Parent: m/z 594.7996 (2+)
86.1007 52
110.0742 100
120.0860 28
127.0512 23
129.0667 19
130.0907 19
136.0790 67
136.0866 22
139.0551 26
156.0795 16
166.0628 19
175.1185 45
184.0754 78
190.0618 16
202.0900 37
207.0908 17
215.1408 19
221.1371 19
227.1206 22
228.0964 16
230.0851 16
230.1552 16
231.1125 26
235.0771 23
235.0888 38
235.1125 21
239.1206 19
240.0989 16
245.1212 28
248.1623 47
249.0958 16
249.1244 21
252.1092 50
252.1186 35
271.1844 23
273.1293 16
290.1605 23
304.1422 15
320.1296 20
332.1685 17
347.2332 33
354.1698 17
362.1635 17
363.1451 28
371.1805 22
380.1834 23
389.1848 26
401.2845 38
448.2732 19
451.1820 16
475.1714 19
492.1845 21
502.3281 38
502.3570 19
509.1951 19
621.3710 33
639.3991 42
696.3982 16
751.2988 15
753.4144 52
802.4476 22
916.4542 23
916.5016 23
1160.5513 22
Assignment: GSGAYGTFTVTK
P(correct): 90%
Modified residues: none
Chemical formula: C53H81N13O18
Monoisotopic mass: 1187.5823 Da
Mass error: +2.0 ppm
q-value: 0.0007
Observed mass: 1187.585 Da
Fragment matches:
mz,ion
127.0512,b2-H2O
136.0790,imm(Y)
184.0754,b3-H2O
230.1552,y2-H2O
248.1623,y2
347.2332,y3
448.2732,y4
696.3982,y6
753.4144,y7
916.5016,y8

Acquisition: The proteins underwent trypsin digestion.